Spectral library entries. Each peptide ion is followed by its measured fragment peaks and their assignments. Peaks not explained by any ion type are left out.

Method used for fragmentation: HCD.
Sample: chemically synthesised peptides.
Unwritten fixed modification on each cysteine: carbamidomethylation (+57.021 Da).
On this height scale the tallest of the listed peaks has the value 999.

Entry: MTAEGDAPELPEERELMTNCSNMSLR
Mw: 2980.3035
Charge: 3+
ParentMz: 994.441
mz: [104.053, 173.092, 175.118, 201.087, 205.100, 215.084, 227.101, 233.095, 286.121, 302.134, 304.131, 333.122, 340.185, 373.134, 405.182, 433.175, 587.211, 605.222, 658.253, 676.259, 870.893, 871.393, 983.941, 1040.489, 1082.465, 1105.008, 1144.531, 1145.018, 1153.532, 1180.049, 1180.534, 1189.048, 1246.558, 1275.075, 1331.086, 1339.595, 1375.118, 1425.637]
intensity: [31, 34, 57, 40, 81, 85, 24, 83, 135, 29, 49, 26, 24, 51, 24, 37, 69, 65, 55, 46, 35, 51, 331, 146, 39, 47, 40, 74, 999, 27, 28, 310, 100, 420, 57, 156, 177, 35]
ion: ["imm M", "internal TA", "y1", "internal AE", "a2", "b2-H2O", "internal PE", "b2", "b3-H2O", "internal TAE", "b3", "internal SNM", "internal PEL", "internal AEGD", "a4", "b4", "b6-H2O", "b6", "b7-H2O", "b7", "y14^2+", "y14^2+ isotope", "y16^2+", "y17^2+", "y9", "y18^2+", "y19-H2O^2+", "y19-NH3^2+", "y19^2+", "y20-H2O^2+", "y20-NH3^2+", "y20^2+", "y21^2+", "y22^2+", "y23-NH3^2+", "y23^2+", "y24^2+", "y25^2+"]
Confidence: secure